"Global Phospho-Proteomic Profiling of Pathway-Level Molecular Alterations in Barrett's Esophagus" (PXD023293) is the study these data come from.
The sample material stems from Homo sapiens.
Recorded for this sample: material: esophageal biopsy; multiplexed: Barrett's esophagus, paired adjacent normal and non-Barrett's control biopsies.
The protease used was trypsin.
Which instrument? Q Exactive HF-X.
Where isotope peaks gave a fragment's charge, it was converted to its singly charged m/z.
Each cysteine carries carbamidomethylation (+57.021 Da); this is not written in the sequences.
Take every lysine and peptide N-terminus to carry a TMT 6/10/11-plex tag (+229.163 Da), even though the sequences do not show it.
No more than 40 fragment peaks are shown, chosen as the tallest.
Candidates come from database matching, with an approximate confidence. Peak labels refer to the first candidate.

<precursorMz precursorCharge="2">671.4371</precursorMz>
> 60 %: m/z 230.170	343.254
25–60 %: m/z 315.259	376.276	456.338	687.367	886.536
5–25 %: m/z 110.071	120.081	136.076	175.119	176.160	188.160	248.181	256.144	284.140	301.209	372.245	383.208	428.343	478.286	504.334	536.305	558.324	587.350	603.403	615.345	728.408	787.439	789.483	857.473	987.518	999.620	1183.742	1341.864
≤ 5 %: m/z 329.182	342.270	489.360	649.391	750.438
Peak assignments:
376.276 y1
504.334 y2
603.403 y3
789.483 y4
886.536 y5
999.620 y6
343.254 b1
456.338 b2
315.259 a1
428.343 a2
1341.864 precursor
256.144 int. PW-CO
284.140 int. PW
383.208 int. PWV
230.170 cleaved tag
Peptide candidates: {"LIPWVQK": "99%"}
PTMs: only the fixed ones; Calculated mass: 1340.8586 Da; Error: +0.8 ppm; Explained intensity: 66%; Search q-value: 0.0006; Observed mass: 1340.860 Da